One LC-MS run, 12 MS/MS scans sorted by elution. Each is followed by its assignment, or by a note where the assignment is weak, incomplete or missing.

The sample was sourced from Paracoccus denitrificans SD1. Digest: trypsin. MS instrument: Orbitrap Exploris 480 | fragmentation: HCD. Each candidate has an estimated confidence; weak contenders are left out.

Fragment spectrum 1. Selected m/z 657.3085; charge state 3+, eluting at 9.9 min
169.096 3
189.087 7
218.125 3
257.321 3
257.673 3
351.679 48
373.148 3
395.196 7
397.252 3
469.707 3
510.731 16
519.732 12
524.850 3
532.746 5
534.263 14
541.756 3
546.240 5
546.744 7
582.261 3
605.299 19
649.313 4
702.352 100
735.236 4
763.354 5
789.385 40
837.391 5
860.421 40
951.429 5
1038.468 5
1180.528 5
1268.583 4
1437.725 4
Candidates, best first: no confident match

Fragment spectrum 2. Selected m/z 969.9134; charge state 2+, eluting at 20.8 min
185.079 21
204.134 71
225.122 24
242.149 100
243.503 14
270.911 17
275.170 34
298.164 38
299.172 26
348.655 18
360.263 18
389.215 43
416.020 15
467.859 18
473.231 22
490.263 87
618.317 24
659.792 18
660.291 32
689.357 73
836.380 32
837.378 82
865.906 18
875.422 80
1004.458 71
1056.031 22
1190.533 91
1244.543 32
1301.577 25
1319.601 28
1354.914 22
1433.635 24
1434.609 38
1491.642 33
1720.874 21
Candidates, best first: unidentified

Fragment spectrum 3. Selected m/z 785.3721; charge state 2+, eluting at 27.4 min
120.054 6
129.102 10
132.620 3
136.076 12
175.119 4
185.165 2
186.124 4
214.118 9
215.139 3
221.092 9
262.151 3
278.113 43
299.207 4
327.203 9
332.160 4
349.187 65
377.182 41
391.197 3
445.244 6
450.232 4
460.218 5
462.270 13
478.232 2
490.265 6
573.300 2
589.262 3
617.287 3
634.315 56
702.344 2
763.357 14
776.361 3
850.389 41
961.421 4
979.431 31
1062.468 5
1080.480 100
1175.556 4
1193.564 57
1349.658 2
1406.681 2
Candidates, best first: unidentified

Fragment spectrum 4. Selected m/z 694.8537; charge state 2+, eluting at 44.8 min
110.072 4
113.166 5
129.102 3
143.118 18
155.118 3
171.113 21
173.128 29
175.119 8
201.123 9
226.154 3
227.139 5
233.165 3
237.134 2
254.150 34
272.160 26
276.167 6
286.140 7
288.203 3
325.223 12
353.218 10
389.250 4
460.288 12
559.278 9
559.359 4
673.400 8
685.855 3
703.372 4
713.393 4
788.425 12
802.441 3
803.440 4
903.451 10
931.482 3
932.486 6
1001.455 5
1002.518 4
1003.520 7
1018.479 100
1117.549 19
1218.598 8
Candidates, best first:
  RMTPDAEAAIASR (55%)
Peaks accounted for:
y1	175.119
y8	788.425
y9	903.451
p-H2O 2+	685.855

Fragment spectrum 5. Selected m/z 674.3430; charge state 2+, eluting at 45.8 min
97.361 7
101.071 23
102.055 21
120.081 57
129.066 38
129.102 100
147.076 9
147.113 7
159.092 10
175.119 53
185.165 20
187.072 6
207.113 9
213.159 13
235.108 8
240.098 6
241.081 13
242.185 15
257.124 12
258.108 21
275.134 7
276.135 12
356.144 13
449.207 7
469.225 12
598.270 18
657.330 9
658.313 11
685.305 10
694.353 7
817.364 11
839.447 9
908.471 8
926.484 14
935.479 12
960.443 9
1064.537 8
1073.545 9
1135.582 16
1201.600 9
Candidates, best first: unassigned

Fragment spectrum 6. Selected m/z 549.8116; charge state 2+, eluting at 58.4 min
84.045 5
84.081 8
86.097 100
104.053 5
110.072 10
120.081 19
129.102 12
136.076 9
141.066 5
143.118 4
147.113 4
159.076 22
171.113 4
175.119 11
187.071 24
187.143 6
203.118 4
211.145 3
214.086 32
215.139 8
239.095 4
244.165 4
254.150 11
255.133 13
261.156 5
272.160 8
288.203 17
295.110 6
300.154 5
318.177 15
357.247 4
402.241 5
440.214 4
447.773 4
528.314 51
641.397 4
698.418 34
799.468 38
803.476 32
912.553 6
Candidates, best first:
  ADITPILMPK (50%)
Peaks accounted for:
y1	147.113
y2	244.165
y6	698.418
y7	799.468
y8	912.553
b2	187.071
b3	300.154
y1-H2O	129.102
y8-H2O 2+	447.773
a2	159.076
a3	272.160
int(IT-CO)	187.143
int(PI)	211.145
int(IT)	215.139
imm K-NH3	84.081
imm L/I	86.097
imm M	104.053

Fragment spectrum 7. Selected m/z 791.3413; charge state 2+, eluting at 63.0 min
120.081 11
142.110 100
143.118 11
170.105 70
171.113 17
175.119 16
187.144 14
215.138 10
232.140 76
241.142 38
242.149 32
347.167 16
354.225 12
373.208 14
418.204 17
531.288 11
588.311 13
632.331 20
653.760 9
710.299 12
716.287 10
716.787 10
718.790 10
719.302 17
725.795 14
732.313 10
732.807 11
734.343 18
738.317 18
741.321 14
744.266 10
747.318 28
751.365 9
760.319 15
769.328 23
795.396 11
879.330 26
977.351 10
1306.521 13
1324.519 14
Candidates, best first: no confident match

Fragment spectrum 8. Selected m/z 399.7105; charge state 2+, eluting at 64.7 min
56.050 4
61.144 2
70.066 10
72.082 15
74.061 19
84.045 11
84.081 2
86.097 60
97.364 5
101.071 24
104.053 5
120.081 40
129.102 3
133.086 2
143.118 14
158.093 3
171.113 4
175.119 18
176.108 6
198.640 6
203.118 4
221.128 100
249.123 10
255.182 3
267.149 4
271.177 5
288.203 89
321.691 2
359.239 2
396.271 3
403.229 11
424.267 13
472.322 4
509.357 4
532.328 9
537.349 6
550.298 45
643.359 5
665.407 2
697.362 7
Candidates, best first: no reliable match

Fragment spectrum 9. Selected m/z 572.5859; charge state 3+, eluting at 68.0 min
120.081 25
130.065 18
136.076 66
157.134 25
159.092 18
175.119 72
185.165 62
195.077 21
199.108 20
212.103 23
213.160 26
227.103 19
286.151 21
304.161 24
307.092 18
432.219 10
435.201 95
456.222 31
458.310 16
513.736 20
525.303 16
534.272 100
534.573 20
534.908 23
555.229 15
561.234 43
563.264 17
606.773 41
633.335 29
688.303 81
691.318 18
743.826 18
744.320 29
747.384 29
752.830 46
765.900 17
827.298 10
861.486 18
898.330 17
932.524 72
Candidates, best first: none found

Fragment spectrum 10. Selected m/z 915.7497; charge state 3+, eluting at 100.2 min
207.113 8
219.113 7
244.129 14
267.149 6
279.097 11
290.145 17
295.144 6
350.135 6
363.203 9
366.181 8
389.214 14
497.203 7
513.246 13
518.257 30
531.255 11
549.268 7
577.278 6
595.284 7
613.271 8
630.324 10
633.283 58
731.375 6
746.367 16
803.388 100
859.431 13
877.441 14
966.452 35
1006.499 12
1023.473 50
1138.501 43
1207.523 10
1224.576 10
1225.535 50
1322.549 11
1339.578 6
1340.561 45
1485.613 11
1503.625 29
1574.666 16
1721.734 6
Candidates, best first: not identified
Part of the spectrum fits: SVGFSAVTGAFFAYDSNGYGIDEVDR (3+, m/z 915.42): b3 244.129, y2 290.145, y3 389.214, y4 518.257, b6 549.268, y5 633.283, y6 746.367, y7 803.388, b10 877.441, y8 966.452, y9 1023.473, y12 1339.578

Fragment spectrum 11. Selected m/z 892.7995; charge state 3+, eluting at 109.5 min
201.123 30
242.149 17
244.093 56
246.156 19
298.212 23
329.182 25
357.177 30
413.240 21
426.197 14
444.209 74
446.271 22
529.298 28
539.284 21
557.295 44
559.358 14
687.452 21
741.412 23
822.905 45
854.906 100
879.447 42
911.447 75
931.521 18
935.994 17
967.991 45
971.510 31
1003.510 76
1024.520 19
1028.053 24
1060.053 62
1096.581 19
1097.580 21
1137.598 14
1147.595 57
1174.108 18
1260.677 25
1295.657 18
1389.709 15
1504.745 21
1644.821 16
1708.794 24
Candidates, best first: unidentified

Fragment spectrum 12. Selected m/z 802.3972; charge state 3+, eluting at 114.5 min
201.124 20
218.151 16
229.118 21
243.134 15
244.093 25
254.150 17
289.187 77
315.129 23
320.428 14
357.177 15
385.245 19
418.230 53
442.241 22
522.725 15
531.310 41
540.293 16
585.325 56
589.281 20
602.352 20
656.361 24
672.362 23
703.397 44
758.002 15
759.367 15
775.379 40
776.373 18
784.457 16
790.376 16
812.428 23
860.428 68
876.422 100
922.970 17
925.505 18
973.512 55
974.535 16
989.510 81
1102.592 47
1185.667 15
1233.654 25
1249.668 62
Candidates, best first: none found